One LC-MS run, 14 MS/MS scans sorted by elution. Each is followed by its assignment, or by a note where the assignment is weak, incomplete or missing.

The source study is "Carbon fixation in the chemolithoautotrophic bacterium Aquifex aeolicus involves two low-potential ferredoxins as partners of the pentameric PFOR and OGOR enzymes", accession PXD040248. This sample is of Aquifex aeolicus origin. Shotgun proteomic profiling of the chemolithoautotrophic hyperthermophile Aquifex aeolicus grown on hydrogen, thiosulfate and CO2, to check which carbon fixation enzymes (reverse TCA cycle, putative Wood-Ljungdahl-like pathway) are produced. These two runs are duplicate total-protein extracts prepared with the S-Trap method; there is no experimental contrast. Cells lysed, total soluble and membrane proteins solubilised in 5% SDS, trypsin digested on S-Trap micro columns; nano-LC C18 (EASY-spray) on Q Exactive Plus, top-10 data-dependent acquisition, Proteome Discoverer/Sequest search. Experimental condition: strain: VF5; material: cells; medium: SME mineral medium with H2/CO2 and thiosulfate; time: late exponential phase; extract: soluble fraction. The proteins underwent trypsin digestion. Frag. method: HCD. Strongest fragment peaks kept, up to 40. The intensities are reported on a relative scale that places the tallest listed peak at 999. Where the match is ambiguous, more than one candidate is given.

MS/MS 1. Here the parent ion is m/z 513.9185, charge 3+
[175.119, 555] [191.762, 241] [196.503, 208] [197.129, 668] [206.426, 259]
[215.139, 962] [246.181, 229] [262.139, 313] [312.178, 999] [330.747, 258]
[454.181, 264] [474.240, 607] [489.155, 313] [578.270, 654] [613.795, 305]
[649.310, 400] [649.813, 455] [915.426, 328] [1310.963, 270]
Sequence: EIAAAEIDKD(cam)DHR (10%); EIAAAEID(cam)KDDHR (10%); EIAAAEIDKDD(cam)HR (10%); EIAAAE(cam)IDKDDHR (5%)
Interpreted peaks for the leading candidate: 175.119 (y1) | 215.139 (a2) | 312.178 (y2) | 578.270 (y9^2+) | 613.795 (y10^2+) | 649.310 (y11^2+) | 649.813 (y11^2+ isotope)

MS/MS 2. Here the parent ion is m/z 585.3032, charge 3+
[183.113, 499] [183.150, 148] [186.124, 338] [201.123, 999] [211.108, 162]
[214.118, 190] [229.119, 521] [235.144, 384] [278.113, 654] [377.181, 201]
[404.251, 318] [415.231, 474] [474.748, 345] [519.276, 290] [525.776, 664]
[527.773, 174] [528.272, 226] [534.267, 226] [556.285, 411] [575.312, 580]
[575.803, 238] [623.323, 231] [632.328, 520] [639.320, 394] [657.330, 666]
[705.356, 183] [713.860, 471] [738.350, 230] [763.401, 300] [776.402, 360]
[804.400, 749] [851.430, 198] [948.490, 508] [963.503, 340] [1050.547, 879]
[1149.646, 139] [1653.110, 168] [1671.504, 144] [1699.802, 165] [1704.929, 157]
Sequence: EVVYNVSGGTTKN(deam)GTVK (98%)
Interpreted peaks: 186.124 (internal-NV-28) | 201.123 (a2) | 211.108 (b2-18) | 214.118 (internal-NV) | 229.119 (b2) | 278.113 (internal-YN) | 377.181 (internal-VYN) | 404.251 (y4) | 519.276 (y5) | 525.776 (y11^2+) | 575.312 (y12^2+) | 623.323 (y13-18^2+) | 632.328 (y13^2+) | 705.356 (y14-17^2+) | 713.860 (y14^2+) | 763.401 (y15^2+) | 804.400 (b16^2+) | 963.503 (y10) | 1050.547 (y11)

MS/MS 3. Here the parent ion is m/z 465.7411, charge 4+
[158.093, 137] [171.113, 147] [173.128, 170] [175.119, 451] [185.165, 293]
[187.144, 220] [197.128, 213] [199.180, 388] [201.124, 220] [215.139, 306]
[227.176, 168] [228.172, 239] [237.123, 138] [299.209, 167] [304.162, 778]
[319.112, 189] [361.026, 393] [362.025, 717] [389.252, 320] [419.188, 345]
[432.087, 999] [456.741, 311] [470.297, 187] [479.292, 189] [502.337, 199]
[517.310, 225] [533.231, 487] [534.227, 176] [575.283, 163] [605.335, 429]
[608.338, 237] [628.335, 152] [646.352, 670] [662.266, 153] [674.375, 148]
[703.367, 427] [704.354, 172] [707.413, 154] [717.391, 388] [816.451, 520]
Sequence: VKEIVKELEEENDER picked at isotope +1 (99%)
Interpreted peaks: 158.093 (y1-17) | 175.119 (y1) | 228.172 (b2) | 304.162 (y2) | 419.188 (y3) | 470.297 (b4) | 533.231 (y4)

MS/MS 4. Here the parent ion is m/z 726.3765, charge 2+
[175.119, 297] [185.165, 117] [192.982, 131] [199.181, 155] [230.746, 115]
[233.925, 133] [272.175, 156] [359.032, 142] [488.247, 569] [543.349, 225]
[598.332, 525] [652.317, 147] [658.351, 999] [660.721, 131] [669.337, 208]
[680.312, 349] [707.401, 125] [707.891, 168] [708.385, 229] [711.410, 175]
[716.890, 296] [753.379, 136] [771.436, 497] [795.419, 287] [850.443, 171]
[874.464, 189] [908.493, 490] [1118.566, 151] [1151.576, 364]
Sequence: IWNEHIGIPSER picked at isotope +1 (99%)
Interpreted peaks: 175.119 (y1) | 272.175 (a2) | 488.247 (y4) | 652.317 (a5) | 658.351 (y6) | 669.337 (y11^2+) | 680.312 (b5) | 771.436 (y7) | 908.493 (y8) | 1151.576 (y10)

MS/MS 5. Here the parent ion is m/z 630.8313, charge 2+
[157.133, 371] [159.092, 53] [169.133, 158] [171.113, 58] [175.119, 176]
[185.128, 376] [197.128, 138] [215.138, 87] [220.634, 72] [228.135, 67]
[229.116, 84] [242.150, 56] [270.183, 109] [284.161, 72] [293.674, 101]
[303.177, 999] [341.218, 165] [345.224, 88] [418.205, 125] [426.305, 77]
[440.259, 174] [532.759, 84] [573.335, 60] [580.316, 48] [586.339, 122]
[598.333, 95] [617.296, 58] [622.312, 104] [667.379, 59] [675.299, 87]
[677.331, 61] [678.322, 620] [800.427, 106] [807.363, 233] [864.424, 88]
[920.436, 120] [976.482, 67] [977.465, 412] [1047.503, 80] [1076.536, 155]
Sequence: ALVGLEPYN(deam)QR (98%)
Interpreted peaks: 157.133 (a2) | 171.113 (internal-GL) | 175.119 (y1) | 185.128 (b2) | 270.183 (internal-LVG) | 303.177 (y2) | 341.218 (b4) | 418.205 (y3) | 678.322 (y5) | 807.363 (y6) | 977.465 (y8) | 1076.536 (y9)

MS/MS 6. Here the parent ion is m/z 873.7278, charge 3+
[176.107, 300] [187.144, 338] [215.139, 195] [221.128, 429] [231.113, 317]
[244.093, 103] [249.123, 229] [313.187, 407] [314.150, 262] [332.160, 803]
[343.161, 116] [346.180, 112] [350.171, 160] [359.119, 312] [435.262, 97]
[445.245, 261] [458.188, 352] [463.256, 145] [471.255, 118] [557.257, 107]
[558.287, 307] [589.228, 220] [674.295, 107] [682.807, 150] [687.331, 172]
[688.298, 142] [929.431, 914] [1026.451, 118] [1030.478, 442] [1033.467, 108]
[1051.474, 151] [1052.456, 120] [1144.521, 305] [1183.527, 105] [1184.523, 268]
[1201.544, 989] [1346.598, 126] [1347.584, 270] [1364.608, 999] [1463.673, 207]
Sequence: FTTIMVDNEVYGNTGGQE(cam)SGMSPK (30%)
Interpreted peaks: 221.128 (a2) | 231.113 (b2-18) | 249.123 (b2) | 313.187 (y3-18) | 332.160 (b3-18) | 343.161 (internal-NEV) | 346.180 (internal-TIM) | 350.171 (b3) | 359.119 (internal-DNE) | 435.262 (a4) | 445.245 (b4-18) | 458.188 (internal-VDNE) | 463.256 (b4) | 1033.467 (b9-18) | 1051.474 (b9)

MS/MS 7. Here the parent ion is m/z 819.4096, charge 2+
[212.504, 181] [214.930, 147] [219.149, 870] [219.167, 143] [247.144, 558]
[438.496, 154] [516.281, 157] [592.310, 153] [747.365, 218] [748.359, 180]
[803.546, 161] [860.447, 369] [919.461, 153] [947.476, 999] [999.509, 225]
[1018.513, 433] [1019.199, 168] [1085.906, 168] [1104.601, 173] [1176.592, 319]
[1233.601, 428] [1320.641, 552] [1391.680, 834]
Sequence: FVASGGTASLD(cam)SAIER (45%); FVASGGTASLDSAIE(cam)R (25%)
Interpreted peaks for the leading candidate: 219.149 (a2) | 247.144 (b2) | 747.365 (y6) | 860.447 (y7) | 947.476 (y8) | 1018.513 (y9) | 1176.592 (y11) | 1233.601 (y12) | 1320.641 (y13) | 1391.680 (y14)

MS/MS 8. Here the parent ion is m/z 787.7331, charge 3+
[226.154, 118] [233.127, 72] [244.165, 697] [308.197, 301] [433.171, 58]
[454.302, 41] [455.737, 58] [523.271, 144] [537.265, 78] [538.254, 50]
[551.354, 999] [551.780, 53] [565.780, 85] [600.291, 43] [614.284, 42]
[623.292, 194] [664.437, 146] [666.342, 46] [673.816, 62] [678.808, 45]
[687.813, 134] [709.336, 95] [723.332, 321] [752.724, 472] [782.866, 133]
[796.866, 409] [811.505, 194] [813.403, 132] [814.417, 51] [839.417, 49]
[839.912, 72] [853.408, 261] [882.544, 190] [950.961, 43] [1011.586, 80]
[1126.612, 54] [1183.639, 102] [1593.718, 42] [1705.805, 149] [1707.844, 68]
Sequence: VFDTYPNARYIAEFGVGTNPK picked at isotope +2 (35%)
Interpreted peaks: 226.154 (y2-18) | 244.165 (y2) | 614.284 (b10^2+) | 723.332 (b6) | 950.961 (b17^2+)

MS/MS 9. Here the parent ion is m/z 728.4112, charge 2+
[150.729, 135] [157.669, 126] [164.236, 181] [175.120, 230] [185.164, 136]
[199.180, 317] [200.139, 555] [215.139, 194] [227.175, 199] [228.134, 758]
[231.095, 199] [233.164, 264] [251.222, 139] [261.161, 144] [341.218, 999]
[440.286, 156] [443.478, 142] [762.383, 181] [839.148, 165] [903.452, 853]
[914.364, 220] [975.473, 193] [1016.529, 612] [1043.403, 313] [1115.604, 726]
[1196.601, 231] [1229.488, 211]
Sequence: NLIVIGTNN(deam)EIVR (50%); NLIVIGTN(deam)NEIVR (35%)
Interpreted peaks for the leading candidate: 175.120 (y1) | 199.180 (internal-LI-28) | 200.139 (a2) | 227.175 (internal-LI) | 228.134 (b2) | 341.218 (b3) | 440.286 (b4) | 903.452 (y8) | 1016.529 (y9) | 1115.604 (y10)

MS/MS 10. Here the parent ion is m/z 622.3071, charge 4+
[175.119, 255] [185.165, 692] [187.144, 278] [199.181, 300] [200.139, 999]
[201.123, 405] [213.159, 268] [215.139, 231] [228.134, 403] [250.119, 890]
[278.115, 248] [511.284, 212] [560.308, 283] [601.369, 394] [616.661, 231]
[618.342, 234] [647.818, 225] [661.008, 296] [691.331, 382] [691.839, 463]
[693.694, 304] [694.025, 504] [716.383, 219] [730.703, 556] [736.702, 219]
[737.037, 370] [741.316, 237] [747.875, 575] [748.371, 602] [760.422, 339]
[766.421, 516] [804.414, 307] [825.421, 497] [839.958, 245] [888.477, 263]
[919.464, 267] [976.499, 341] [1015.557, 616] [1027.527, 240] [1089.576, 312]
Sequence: NYEVDEKLLSEEAERELYQK picked at isotope +1 (90%)
Interpreted peaks: 250.119 (a2) | 278.115 (b2) | 647.818 (y10^2+) | 691.331 (y11^2+) | 691.839 (y11^2+ isotope) | 693.694 (y17^3+) | 694.025 (y17^3+ isotope) | 736.702 (y18^3+) | 737.037 (y18^3+ isotope) | 747.875 (y12^2+) | 748.371 (y12^2+ isotope) | 804.414 (y13^2+)

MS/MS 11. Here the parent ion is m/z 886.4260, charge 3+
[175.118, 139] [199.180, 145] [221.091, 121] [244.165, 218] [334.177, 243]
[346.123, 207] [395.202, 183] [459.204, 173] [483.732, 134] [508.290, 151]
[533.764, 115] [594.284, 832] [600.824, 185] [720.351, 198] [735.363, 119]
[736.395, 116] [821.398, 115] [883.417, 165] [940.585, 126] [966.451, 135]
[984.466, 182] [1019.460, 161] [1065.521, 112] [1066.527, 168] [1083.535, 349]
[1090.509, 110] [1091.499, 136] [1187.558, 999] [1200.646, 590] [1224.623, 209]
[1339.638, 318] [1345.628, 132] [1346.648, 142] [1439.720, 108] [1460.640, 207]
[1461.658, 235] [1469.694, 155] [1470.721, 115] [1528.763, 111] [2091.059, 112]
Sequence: KIDTDFYTVIDGTPADC(cam)VHLGYR picked at isotope +1 (99%)
Interpreted peaks: 175.118 (y1) | 221.091 (internal-GY) | 334.177 (internal-LGY) | 395.202 (y3) | 483.732 (b8-18^2+) | 508.290 (y4) | 533.764 (b9-17^2+) | 594.284 (y10^2+) | 720.351 (b6) | 735.363 (b13^2+) | 883.417 (b7) | 966.451 (b8-18) | 984.466 (b8) | 1019.460 (y8) | 1065.521 (b9-18) | 1066.527 (b9-18 isotope) | 1083.535 (b9) | 1090.509 (y9) | 1091.499 (y19-17^2+) | 1187.558 (y10) | 1345.628 (y12) | 1460.640 (y13) | 1469.694 (b13)

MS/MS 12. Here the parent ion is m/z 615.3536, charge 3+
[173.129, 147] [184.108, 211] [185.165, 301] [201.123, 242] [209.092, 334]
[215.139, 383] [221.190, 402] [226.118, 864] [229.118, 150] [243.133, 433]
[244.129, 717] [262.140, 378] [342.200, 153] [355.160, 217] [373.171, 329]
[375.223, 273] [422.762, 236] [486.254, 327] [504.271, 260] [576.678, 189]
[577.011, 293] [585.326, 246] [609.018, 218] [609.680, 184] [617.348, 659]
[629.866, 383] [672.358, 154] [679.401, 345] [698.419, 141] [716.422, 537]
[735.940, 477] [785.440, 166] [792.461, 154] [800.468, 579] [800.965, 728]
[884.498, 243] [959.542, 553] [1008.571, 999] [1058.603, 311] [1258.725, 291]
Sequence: DKELVSLVDKVLELDK picked at isotope +1 (99%)
Interpreted peaks: 173.129 (internal-SL-28) | 201.123 (internal-SL) | 215.139 (internal-EL-28) | 226.118 (b2-18) | 229.118 (internal-LD) | 243.133 (internal-EL) | 244.129 (b2) | 262.140 (y2) | 342.200 (internal-ELV) | 355.160 (b3-18) | 373.171 (b3) | 375.223 (y3) | 422.762 (y7^2+) | 486.254 (b4) | 504.271 (y4) | 576.678 (y15^3+) | 577.011 (y15^3+ isotope) | 585.326 (b5) | 609.018 (parent-18^3+) | 617.348 (y5) | 629.866 (y11^2+) | 672.358 (b6) | 679.401 (y12^2+) | 698.419 (y6-18) | 716.422 (y6) | 735.940 (y13^2+) | 785.440 (b7) | 800.468 (y14^2+) | 800.965 (y14^2+ isotope) | 884.498 (b8) | 959.542 (y8) | 1058.603 (y9) | 1258.725 (y11)

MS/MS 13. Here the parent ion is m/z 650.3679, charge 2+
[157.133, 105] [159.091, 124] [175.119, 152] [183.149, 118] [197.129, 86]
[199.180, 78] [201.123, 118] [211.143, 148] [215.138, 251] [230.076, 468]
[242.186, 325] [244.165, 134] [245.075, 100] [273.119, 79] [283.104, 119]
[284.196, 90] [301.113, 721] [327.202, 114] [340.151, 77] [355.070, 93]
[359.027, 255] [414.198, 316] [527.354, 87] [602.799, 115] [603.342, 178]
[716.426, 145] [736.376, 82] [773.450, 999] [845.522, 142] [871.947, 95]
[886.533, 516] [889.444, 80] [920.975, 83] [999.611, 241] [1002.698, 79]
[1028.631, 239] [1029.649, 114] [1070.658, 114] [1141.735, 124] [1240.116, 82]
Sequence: (cam)-DGALLGIVESIR (45%); D(cam)GALLGIVESIR (25%)
Interpreted peaks for the leading candidate: 175.119 (y1) | 201.123 (internal-SI) | 230.076 (b2) | 273.119 (a3) | 283.104 (b3-18) | 284.196 (internal-LLG) | 301.113 (b3) | 414.198 (b4) | 603.342 (y5) | 716.426 (y6) | 773.450 (y7) | 886.533 (y8) | 999.611 (y9) | 1070.658 (y10)

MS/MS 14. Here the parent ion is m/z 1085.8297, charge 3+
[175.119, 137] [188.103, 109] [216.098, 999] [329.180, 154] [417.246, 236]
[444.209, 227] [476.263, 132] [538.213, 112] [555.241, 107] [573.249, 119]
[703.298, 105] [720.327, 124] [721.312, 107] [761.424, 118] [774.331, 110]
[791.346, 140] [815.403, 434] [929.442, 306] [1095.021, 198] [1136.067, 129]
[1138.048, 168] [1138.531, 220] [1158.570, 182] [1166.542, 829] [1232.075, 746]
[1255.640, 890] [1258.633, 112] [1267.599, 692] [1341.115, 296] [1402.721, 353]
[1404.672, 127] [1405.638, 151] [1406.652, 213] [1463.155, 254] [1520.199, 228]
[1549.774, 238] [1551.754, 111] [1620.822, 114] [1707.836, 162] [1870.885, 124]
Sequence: TNLDEFAMGSSTEYSAFFPTKNPWDLER picked at isotope +2 (99%)
Interpreted peaks: 175.119 (y1) | 188.103 (a2) | 216.098 (b2) | 329.180 (b3) | 417.246 (y3) | 444.209 (b4) | 555.241 (b5-18) | 573.249 (b5) | 703.298 (b6-17) | 720.327 (b6) | 774.331 (b7-17) | 791.346 (b7) | 815.403 (y6) | 929.442 (y7) | 1138.048 (y19^2+) | 1158.570 (y9) | 1166.542 (y20^2+) | 1232.075 (y21^2+) | 1255.640 (y10) | 1267.599 (y22^2+) | 1341.115 (y23^2+) | 1402.721 (y11) | 1405.638 (y24^2+) | 1463.155 (y25^2+) | 1549.774 (y12) | 1620.822 (y13) | 1707.836 (y14) | 1870.885 (y15)